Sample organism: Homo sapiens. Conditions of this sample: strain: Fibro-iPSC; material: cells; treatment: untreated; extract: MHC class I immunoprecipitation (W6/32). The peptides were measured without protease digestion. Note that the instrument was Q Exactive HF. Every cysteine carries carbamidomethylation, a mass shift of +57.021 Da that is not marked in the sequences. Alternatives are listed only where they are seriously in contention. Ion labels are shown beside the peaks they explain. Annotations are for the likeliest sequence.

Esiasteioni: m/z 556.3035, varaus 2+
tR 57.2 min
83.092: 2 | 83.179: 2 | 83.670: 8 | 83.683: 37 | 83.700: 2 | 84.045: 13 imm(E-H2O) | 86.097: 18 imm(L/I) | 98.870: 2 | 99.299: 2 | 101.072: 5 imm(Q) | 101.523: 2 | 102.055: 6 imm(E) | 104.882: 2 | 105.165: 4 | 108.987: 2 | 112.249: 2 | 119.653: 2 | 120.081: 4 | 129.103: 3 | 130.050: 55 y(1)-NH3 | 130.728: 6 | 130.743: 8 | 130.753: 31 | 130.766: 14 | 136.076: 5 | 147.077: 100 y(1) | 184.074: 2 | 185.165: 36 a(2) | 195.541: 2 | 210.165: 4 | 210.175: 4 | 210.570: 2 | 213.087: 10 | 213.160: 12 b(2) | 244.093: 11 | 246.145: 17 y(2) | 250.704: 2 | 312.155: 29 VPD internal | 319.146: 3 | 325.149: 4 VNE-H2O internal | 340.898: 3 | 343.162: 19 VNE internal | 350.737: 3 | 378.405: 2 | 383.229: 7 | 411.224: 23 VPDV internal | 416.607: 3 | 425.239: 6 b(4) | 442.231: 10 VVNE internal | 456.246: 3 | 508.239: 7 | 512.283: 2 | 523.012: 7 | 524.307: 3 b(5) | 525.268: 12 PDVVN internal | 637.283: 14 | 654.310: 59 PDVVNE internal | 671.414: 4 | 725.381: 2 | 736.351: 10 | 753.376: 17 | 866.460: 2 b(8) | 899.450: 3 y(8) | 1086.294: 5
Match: LVPDVVNEVQ
Est. probability: 0.98
Modified residues: none | Cleavages seen: 5 of 9 | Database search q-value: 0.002 | Species: Homo sapiens | Precursor neutral mass: 1110.592 Da | Order not shown by the fragments: L1-V2, P3-D4, V6-E8